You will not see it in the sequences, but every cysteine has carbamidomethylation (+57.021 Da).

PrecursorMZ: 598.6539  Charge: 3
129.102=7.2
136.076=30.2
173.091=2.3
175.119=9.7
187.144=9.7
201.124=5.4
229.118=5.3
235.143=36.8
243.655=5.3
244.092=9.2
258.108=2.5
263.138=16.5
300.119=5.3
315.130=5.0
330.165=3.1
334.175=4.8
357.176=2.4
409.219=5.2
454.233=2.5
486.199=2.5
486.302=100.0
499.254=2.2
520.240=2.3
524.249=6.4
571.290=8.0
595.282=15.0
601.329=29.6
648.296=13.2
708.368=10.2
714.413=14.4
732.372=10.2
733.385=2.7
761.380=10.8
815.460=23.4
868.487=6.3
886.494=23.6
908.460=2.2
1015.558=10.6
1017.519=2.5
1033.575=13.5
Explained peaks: y1+ +R at 175.119, y4+ +PTL at 486.302, y4++ at 243.655, y5+ +D at 601.329, y6+ +L at 714.413, y7+ +T at 815.460, y8+ +A at 886.494, b2+ +VY at 263.138, b3+ +A at 334.175, b5+ +AD at 520.240, b6+ +Q at 648.296, b7+ +L at 761.380, y8-H2O+ at 868.487, y9-H2O+ at 1015.558, a2+ at 235.143, a7+ at 733.385, internal-AT at 173.091, internal-DQ at 244.092, internal-AAD at 258.108, internal-ADQ at 315.130, internal-TLD at 330.165, internal-DQL at 357.176, imm(Y) at 136.076
Peptide matches:
#1 VYAADQLFATLDPTLR | confident, 99%
Formula: C82H128N20O25; Theoretical neutral mass: 1792.9359 Da; Precursor error: +2.2 ppm; Share of listed intensity explained: 76%; Measured neutral mass: 1792.940 Da; Order taken from the database: V1-Y2, A4-D5, P13-L15
Looks chimeric with: DIKPFMVADALADFSR, charge 3, m/z 599.30; its peaks: b2+ at 229.118, y3+ at 409.219, y4+ at 524.249, y5+ at 595.282, y6+ at 708.368, b6+ at 732.372

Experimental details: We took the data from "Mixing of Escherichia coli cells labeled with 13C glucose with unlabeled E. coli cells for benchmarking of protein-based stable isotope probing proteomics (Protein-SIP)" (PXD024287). Biological source: Escherichia coli. Sample details: strain: K-12; material: cell pellet; medium: M9 minimal medium with glucose. Digestion of the proteins employed trypsin. The instrument in this experiment was Q Exactive Plus; ions were fragmented by HCD.